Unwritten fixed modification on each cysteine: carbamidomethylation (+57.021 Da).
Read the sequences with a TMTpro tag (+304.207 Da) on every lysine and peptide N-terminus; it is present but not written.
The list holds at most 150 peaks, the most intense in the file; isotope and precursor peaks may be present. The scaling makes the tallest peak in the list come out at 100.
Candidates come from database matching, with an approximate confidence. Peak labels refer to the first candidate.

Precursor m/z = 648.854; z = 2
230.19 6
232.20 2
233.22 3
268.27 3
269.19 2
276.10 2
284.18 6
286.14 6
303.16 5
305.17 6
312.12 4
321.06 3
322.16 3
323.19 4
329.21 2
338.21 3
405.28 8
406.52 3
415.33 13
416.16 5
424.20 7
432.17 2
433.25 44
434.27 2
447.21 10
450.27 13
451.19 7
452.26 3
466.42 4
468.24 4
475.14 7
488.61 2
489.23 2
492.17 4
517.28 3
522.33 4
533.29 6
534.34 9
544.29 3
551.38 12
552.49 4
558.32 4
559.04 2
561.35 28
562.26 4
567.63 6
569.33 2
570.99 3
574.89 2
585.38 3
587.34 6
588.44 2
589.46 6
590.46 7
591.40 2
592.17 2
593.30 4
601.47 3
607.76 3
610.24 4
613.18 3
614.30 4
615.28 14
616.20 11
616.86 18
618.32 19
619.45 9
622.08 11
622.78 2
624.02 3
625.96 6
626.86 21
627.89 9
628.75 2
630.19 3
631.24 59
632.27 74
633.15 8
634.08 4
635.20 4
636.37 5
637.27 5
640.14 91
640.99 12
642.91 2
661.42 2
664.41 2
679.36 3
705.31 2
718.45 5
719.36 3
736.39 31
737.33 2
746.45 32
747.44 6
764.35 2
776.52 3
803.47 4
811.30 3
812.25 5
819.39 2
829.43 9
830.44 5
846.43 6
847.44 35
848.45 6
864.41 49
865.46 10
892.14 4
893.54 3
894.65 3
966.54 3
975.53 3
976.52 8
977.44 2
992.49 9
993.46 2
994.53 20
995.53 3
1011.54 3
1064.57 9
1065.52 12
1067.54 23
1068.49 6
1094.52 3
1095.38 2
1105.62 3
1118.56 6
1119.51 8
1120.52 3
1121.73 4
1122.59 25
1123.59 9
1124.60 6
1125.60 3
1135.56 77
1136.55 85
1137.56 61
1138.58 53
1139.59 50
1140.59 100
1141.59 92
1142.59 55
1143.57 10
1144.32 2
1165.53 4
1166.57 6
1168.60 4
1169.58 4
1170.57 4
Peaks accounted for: 640.14 is prec-H2O++, 864.41 is y7+, 433.25 is b1+, 847.44 is b5+, 746.45 is b4+, 736.39 is y6+, 561.35 is b2+, 1122.59 is b7+, 994.53 is b6+, 618.32 is b3+, 450.27 is y3+, 551.38 is y4+, 865.46 is y7+ 13C, 619.45 is b3+ 13C, 829.43 is b5-H2O+, 1123.59 is b7+ 13C, 534.34 is y4-NH3+, 976.52 is b6-H2O+, 405.28 is a1+, 286.14 is y2-NH3+, 846.43 is y7-H2O+, 747.44 is b4+ 13C, 848.45 is b5+ 13C, 303.16 is y2+, 562.26 is b2+ 13C, 552.49 is y4+ 13C, 995.53 is b6+ 13C, 544.29 is b2-NH3+, 679.36 is y5+, 737.33 is y6+ 13C, 434.27 is b1+ 13C
Shortlist:
1. QQGQTFQR (99%)
Explained intensity: 29%
Cleavages seen: 7 of 7
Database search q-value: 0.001
Source protein: Serine/threonine-protein kinase N1 (Pkn1, Q63433)
Protein positions: 500-507
Observed mass: 1295.693 Da

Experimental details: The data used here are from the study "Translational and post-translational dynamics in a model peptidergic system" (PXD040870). Taxonomy: Rattus norvegicus. Recorded for this sample: strain: Sprague Dawley; material: supraoptic nucleus (neuronal cell bodies); group: treatments mixed within TMT plex: control and 48 h water deprivation; fraction: 13. Enzyme: trypsin. Precursors were fragmented using CID; instrument: Orbitrap Fusion Lumos. The fragment scans are low resolution (about ±0.5 m/z).